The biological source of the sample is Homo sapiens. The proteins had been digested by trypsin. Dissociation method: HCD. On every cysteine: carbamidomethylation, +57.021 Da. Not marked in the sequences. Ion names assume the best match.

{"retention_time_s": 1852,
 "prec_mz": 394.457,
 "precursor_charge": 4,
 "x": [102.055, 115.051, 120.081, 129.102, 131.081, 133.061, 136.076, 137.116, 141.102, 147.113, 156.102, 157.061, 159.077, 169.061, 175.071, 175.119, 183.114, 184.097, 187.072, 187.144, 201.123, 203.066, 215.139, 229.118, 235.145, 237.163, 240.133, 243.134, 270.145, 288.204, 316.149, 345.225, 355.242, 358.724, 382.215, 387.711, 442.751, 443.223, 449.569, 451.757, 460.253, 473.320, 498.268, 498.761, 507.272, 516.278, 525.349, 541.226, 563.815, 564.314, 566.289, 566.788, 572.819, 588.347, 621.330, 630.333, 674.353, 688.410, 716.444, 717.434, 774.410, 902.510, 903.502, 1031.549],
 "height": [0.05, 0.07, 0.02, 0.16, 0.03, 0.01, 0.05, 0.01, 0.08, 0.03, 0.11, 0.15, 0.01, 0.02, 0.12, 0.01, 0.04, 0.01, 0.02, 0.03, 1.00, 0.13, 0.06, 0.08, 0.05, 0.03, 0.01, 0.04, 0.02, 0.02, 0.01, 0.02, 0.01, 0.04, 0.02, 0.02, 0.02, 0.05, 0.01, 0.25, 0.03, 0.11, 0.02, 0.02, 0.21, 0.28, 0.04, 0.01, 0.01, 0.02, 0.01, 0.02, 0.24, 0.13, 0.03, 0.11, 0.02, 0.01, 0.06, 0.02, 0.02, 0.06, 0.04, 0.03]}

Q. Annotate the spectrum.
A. [(147.113, "y1 +K"), (473.320, "y4 +GIR"), (237.163, "y4++"), (588.347, "y5 +D"), (716.444, "y6 +K"), (358.724, "y6++"), (902.510, "y8 +GE"), (451.757, "y8++"), (1031.549, "y9 +E"), (516.278, "y9++"), (572.819, "y10++ +I"), (382.215, "y10+++"), (630.333, "y11++ +D"), (449.569, "y12+++ +S"), (229.118, "b2 +DI"), (316.149, "b3 +S"), (129.102, "y1-H2O"), (442.751, "y8-H2O++"), (507.272, "y9-H2O++"), (563.815, "y10-H2O++"), (621.330, "y11-H2O++"), (201.123, "a2"), (159.077, "EG-CO internal"), (169.061, "EG-H2O internal"), (175.071, "SD-CO internal"), (187.072, "EG internal"), (203.066, "SD internal"), (215.139, "IE-CO internal"), (243.134, "IE internal"), (102.055, "immonium E")]

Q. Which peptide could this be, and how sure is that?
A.
- DISDIEGEKDGIRK | 0.99

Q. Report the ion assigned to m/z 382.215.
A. m/z 382.215 is identified as y10+++, representing the last 10 residues (IEGEKDGIRK), charge 3+.

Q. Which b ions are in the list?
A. b2 and b3.

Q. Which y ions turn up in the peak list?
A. y1, y4, y5, y6, y8, y9, y10, y11 and y12.

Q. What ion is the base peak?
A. The peak at m/z 201.123 comes from a2, that is, the first 2 residues (DI), charge 1+, minus CO.